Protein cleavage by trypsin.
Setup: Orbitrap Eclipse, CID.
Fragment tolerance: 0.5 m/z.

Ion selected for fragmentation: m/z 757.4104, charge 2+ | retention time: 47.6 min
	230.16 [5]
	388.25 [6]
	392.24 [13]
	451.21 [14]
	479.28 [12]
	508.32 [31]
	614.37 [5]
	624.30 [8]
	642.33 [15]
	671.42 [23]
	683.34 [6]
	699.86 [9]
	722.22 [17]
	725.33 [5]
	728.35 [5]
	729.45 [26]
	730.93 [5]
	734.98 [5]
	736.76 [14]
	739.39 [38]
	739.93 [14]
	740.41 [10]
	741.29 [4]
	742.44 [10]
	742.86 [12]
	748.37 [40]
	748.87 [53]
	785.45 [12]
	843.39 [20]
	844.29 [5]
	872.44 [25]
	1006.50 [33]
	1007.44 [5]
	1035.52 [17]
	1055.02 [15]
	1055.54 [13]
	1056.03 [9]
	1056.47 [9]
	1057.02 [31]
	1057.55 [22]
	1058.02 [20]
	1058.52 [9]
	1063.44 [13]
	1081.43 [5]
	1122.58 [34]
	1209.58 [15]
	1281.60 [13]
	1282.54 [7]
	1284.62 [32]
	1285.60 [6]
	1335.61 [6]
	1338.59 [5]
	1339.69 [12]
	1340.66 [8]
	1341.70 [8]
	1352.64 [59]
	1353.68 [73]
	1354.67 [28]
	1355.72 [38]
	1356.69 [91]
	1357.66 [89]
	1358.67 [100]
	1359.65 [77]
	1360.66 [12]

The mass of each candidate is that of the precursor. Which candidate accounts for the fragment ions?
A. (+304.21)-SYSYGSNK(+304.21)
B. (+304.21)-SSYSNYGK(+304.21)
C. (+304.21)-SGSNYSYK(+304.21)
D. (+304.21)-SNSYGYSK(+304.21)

B
The b and y ion matches total 6 for A, 14 for B, 5 for C and 4 for D.

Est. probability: 99%
Marked peaks:
748.87: parent-H2O^2+
1122.58: y7
1006.50: b6
508.32: y2
729.45: b4
872.44: y5
671.42: y3
843.39: b5
1035.52: y6
642.33: b3
451.21: y1 or a2
1063.44: b7
392.24: b1
785.45: y4
479.28: b2
624.30: b3-H2O
1007.44: b6 isotope
844.29: b5 isotope
614.37: a3